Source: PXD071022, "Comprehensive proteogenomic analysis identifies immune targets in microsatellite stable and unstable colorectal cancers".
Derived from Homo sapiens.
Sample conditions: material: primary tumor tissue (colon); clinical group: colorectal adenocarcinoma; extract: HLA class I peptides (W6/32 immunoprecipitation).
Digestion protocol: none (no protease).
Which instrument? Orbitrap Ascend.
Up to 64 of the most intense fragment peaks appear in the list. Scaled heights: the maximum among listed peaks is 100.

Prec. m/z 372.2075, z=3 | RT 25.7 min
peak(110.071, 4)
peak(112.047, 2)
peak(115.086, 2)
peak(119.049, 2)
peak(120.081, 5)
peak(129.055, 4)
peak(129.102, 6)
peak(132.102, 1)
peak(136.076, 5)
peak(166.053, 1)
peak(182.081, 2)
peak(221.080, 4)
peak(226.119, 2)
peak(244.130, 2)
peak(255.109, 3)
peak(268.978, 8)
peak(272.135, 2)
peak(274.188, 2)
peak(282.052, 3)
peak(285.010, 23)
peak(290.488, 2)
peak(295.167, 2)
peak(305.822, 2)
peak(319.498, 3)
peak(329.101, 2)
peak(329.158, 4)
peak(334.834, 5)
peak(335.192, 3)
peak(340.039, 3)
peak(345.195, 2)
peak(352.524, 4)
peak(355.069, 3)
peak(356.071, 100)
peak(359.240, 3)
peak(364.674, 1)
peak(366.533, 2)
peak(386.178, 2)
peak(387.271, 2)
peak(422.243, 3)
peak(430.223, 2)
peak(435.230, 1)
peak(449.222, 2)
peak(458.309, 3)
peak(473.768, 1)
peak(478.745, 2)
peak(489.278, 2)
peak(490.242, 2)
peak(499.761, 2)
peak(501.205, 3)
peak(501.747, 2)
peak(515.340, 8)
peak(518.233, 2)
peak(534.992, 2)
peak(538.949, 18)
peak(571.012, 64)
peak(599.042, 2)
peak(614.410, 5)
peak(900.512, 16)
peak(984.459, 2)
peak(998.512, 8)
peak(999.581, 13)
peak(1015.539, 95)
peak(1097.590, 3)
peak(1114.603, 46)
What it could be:
- DRNDRAIRV: 0.90
Molecular formula: C44H79N19O15 | Calculated monoisotopic mass: 1113.6003 Da | Error: +0.3 ppm | Explained intensity: 17% | Backbone bonds with an ion: 7 of 8 | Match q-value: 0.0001 | Source protein: Exosome complex exonuclease RRP44 (DIS3, Q9Y2L1) | Residues: 143-151 | Species: Homo sapiens | Order not fixed by the main ion series: R8-V9
Peak identities:
b2-NH3 255.109
b2 272.135
y2 274.188
b5 2+ 329.158
b6 2+ 364.674
precursor-NH3 3+ 366.533
b3 386.178
y3 387.271
y7 2+ 422.243
y4 458.309
b4 501.205
y5 614.410
y8 999.581
precursor 1114.603